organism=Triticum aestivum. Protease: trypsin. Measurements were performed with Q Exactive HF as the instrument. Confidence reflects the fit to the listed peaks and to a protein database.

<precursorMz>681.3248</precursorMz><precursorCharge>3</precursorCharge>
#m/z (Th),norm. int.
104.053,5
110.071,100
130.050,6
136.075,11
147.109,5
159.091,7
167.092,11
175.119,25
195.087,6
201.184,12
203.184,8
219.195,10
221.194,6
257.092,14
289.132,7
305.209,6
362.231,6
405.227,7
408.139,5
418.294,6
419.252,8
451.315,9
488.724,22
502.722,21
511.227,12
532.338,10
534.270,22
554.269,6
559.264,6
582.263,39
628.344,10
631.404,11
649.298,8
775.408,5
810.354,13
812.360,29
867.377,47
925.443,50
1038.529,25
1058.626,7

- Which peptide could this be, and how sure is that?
  [iTRAQ8plex]-GC[Methylthio]APMGHILYDEVMR
Match confidence: 0.99

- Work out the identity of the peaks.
  immonium H 110.071, y7 925.443, b6 867.377, b3 582.263, y6 812.360, y1 175.119, y8 1038.529, y4 534.270, b7²⁺ 502.722, b5 810.354, b2 511.227, internal GH-CO 167.092, immonium Y 136.075, y5 649.298, y3 405.227, y2-NH3 289.132, b8²⁺ 559.264, b1 362.231, a3 554.269, internal GH 195.087, intact tag 305.209, internal YDE 408.139, immonium M 104.053